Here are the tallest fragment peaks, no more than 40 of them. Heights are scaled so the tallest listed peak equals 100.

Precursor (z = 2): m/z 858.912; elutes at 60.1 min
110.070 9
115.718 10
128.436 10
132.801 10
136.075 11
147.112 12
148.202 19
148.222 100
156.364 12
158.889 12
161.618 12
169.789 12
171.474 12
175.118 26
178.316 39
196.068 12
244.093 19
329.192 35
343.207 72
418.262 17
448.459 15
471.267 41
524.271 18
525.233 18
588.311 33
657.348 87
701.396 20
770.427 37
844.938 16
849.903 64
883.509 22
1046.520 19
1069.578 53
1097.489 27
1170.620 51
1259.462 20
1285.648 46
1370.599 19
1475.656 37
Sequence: STDQDTGELIWQPAR - confident, 99%
PTMs: none
Formula: C73H113N21O27
Share of listed intensity explained: 47%
Cleavages seen: 9 of 14
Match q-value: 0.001
Precursor neutral mass: 1715.809 Da
Peaks accounted for: y1 at 175.118, internal DQ at 244.093, y3 at 343.207, y4 at 471.267, y5 at 657.348, y6 at 770.427, p-H2O^2+ at 849.903, y7 at 883.509, y9 at 1069.578, y10 at 1170.620, y11 at 1285.648

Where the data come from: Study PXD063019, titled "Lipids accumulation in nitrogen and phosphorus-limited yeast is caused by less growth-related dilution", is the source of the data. Species in the dataset: Yarrowia lipolytica and Rhodotorula toruloides. Sample conditions: strain: IFO0880; material: cells; method: label-free data-dependent acquisition, Orbitrap Fusion Lumos. Protease used: trypsin. These are HCD spectra.